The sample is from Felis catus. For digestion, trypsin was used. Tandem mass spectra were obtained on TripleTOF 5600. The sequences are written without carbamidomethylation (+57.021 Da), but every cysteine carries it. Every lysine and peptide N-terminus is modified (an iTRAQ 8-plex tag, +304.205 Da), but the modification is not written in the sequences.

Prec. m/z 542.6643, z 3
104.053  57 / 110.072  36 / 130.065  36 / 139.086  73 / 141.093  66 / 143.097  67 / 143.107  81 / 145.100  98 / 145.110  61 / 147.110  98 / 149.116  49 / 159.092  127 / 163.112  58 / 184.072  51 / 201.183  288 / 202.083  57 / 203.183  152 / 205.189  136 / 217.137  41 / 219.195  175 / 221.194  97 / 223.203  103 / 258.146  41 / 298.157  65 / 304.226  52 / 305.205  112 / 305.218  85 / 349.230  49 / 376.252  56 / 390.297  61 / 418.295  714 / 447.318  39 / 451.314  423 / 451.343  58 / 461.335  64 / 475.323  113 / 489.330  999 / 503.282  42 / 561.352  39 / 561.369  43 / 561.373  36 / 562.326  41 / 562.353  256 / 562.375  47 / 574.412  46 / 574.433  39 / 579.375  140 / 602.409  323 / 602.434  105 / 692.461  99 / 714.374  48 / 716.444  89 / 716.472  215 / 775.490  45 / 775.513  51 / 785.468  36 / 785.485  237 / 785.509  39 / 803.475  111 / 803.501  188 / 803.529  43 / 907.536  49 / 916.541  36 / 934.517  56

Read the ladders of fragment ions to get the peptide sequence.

With m/z 542.6643 and charge 3+, the precursor has a neutral mass of 1624.971 Da.

y ions: C-terminus first, starting mass water plus a proton (19.018):
y1 451.314: +432.296 = K(+304.21)
y2 579.375: +128.061 = Q
y3 692.461: +113.086 = L/I
The whole peptide (MH+) lies 933.52 above the last y ion, matching a stretch that the mass alone does not identify

Beginning at a proton (1.007), read the b ions from the N-terminus:
b1 418.295: +417.288 = L/I with the terminal +304.21
b2 489.330: +71.035 = A
b3 602.409: +113.079 = L/I
b4 716.472: +114.063 = N
b5 803.501: +87.029 = S

Across the two ladders, b 803.501 to the complement of y 692.461: 131.02 = M

Match: LALNSMLQK, calculated mass 1624.980 Da. The mass differences alone cannot distinguish L from I.

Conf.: 0.99
Explained peaks: 104.05 = imm(M) | 184.07 = internal NS-H2O | 202.08 = internal NS | 390.30 = a1 | 418.30 = b1 | 451.31 = y1 | 461.34 = a2 | 489.33 = b2 | 562.35 = y2-NH3 | 574.43 = a3 | 579.38 = y2 | 602.41 = b3 | 692.46 = y3 | 716.47 = b4 | 775.49 = a5 | 785.49 = b5-H2O | 803.50 = b5 | 916.54 = b6-H2O | 934.52 = b6